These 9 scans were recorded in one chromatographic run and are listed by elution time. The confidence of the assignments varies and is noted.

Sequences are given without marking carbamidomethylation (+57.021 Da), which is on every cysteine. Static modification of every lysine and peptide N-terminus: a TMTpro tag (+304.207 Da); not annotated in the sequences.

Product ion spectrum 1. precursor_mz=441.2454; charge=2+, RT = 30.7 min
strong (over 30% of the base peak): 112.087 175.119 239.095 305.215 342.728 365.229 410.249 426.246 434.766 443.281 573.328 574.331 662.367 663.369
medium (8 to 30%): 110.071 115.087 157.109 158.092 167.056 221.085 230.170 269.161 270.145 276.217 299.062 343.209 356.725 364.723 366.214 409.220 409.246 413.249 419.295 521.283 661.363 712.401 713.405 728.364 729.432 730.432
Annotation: no ion series assigned
First choice: unidentified

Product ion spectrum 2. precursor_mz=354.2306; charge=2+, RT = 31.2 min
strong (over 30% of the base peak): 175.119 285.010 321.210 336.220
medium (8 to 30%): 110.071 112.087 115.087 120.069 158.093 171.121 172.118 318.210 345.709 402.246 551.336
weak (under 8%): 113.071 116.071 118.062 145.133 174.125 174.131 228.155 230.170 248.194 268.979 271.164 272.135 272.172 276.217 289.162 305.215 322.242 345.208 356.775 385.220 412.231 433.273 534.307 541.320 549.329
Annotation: no ion series assigned
First choice: unassigned

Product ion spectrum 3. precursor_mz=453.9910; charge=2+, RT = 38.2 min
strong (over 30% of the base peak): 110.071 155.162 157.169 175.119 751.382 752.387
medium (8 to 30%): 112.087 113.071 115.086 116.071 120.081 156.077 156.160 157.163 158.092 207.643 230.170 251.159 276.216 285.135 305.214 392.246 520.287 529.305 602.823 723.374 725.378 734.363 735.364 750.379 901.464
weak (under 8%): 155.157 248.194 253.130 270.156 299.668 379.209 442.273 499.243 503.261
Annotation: no ion series assigned
First choice: unknown

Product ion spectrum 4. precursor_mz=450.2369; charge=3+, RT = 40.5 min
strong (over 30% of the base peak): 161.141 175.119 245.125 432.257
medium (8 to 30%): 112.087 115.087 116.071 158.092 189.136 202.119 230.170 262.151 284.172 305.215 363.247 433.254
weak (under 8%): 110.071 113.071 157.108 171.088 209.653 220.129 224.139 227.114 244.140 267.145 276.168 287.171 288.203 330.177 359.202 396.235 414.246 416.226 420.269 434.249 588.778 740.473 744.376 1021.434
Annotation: no ion series assigned
First choice: no confident match

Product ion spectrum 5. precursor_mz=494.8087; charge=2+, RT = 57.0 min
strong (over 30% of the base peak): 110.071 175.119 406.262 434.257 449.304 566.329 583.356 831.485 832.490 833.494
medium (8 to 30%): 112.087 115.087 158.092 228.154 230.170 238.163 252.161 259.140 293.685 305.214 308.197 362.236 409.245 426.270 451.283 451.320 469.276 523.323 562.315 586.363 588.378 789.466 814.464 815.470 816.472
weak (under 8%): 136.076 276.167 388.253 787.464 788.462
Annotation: no ion series assigned
First choice: not identified

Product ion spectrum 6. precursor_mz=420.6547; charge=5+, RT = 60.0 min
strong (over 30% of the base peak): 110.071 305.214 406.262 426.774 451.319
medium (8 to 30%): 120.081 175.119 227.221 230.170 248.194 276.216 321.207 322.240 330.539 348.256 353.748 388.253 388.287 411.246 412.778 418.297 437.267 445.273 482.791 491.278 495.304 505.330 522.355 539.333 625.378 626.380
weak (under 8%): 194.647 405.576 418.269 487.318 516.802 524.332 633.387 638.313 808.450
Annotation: no ion series assigned
First choice: not identified

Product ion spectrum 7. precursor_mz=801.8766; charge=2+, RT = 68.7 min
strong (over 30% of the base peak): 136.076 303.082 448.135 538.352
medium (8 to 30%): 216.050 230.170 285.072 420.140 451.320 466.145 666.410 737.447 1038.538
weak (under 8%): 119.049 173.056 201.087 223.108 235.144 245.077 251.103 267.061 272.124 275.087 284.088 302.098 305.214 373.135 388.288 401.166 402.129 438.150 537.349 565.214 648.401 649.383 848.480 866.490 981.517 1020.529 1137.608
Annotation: no ion series assigned
First choice: unassigned

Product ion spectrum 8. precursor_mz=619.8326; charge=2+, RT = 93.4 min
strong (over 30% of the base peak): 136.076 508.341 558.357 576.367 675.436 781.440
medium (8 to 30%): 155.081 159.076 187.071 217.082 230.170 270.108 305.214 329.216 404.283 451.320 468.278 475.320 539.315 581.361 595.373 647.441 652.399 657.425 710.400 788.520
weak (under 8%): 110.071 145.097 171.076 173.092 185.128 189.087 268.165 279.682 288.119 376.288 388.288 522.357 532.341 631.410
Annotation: no ion series assigned
First choice: unknown
Part of the spectrum fits: VATVLATDADSGK [z=3] - y1 (451.320) | b2 (475.320) | y2 (508.341) | b3 (576.367) | y3 (595.373) | b4 (675.436) | y4 (710.400) | y5 (781.440) | b5 (788.520)

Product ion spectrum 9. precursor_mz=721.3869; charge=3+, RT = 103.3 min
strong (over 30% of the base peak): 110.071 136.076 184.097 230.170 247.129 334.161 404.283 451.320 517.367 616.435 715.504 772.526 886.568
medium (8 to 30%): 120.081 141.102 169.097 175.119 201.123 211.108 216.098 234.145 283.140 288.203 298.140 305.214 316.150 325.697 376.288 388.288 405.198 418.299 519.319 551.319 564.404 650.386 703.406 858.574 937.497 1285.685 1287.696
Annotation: no ion series assigned
First choice: no peptide assigned

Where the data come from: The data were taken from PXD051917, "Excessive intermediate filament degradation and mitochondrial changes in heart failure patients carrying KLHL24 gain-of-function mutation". The biological material was derived from Homo sapiens. Digestion: trypsin. Recorded with HCD fragmentation (instrument: Orbitrap Exploris 480).